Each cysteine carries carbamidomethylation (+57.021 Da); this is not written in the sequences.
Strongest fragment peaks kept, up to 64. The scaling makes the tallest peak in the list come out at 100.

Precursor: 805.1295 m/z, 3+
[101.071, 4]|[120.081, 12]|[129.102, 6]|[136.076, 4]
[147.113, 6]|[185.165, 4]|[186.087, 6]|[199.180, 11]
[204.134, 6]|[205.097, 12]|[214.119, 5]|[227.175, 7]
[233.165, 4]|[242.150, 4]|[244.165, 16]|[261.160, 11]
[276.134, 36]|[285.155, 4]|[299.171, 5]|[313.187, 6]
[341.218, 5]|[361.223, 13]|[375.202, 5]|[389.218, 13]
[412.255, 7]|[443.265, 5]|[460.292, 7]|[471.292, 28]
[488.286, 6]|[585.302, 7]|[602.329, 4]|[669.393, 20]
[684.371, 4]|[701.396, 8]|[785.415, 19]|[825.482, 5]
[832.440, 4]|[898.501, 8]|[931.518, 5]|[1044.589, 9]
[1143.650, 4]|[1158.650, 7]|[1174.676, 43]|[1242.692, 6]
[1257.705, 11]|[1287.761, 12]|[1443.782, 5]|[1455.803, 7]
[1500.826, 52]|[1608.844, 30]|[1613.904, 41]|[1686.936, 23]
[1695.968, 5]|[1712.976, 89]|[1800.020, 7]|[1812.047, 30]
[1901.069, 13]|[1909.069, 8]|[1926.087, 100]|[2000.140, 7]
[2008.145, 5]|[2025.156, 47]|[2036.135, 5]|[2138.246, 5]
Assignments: 120.08 = imm(F); 129.10 = y1-H2O; 147.11 = y1; 204.13 = y2; 205.10 = b2; 214.12 = int. VN; 242.15 = int. GAL; 276.13 = b3; 313.19 = int. VNV; 341.22 = int. GALV; 361.22 = a4; 389.22 = b4; 412.26 = int. VNVV; 460.29 = a5; 471.29 = y5; 488.29 = b5; 585.30 = b6-NH3; 602.33 = b6; 669.39 = y7; 684.37 = b7-NH3; 701.40 = b7; 825.48 = y9; 1500.83 = y15; 1613.90 = y16; 1712.98 = y17; 1812.05 = y18; 1909.07 = y19-NH3; 1926.09 = y19; 2008.15 = y20-NH3; 2025.16 = y20; 2138.25 = y21
Possible peptides:
1. FGALVNVVIPRPNPNGVPTPGLGK - almost certain
Monoisotopic mass: 2412.3641 Da
Bond coverage: 13 of 23
Measured neutral mass: 2412.367 Da
Order taken from the database: F1-G2, P10-N15, G16-V17, P18-T19, P20-L22

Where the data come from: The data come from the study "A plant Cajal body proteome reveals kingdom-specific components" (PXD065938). Organism of origin: Nicotiana benthamiana. Experimental condition: material: leaf nuclear fractions and isolated Cajal bodies; extract: fluorescence-activated sorted nuclei and particles, crosslink reversed; method: label-free, Orbitrap Exploris 480, top20 HCD; pooled peak list. For digestion, trypsin was used. Charge deconvolution was applied to those fragments whose charge was readable.